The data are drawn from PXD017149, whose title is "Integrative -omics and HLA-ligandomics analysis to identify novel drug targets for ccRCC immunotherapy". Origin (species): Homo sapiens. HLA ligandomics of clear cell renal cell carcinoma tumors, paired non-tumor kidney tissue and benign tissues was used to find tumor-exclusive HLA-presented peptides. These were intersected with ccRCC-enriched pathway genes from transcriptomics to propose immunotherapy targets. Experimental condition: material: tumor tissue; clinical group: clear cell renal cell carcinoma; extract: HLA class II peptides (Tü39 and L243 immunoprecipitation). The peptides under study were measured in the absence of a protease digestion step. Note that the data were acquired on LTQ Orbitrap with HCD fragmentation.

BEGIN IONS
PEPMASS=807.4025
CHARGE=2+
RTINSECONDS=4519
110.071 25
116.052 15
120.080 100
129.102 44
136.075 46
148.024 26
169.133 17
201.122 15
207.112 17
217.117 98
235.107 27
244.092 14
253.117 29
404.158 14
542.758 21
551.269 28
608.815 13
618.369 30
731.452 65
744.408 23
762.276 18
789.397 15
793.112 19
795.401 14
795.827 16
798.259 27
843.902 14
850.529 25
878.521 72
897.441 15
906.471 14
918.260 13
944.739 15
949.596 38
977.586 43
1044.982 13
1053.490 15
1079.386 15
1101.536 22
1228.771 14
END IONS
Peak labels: y2 +SF 253.117, b3 +M(ox)QQ 404.158, b6 +KLV 744.408, b9 +DQN 1101.536, b9++ 551.269, y2-H2O 235.107, b9-NH3++ 542.758, imm. F 120.080
Candidate: M(ox)QQKLVDQNIFSF (confidence 90%)
Theoretical neutral mass: 1612.7919 Da
Precursor mass error: -0.9 ppm
Bonds covered: 4 of 12
Protein match: Cathepsin D (CTSD, P07339)
Location: 219-231
Protein's organism: Homo sapiens
Order not shown by the fragments: M1-Q3, K4-V6, D7-N9, I10-F11, S12-F13